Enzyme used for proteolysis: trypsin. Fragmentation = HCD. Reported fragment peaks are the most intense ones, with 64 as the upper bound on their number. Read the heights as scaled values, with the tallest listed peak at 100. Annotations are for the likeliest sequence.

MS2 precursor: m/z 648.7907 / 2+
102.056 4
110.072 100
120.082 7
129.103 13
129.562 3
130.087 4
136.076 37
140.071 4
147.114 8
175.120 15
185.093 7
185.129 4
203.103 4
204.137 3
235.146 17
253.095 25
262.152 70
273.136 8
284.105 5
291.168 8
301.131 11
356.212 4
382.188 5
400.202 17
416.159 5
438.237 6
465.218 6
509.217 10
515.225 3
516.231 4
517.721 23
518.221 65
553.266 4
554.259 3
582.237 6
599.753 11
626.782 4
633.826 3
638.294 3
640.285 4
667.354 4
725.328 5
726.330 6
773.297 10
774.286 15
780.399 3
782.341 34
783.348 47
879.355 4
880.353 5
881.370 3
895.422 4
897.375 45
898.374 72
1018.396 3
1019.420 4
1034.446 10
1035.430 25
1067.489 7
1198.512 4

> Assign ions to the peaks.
{"y1": 175.120, "y2": 262.152, "y5": 638.294, "y6": 725.328, "y7": 782.341, "y8": 897.375, "y9": 1034.446, "y9++": 517.721, "b3": 400.202, "b4": 515.225, "b9": 1035.430, "b9++": 518.221, "y8-H2O": 879.355, "y8-NH3": 880.353, "b3-H2O": 382.188, "b9-NH3": 1018.396, "b9-H2O++": 509.217, "a2": 235.146, "precursor-NH3++": 640.285, "int(HD)": 253.095, "int(YH-CO)": 273.136, "int(YH)": 301.131, "int(YHD)": 416.159, "Imm-H": 110.072, "Imm-F": 120.082, "Imm-Y": 136.076}

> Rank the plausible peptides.
VYHDGSFNDSR
Chance of being right: 90%

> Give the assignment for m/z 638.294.
At m/z 638.294 the ion is y5, which denotes the last 5 residues (FNDSR), charge 1+.

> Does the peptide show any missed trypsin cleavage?
No missed sites.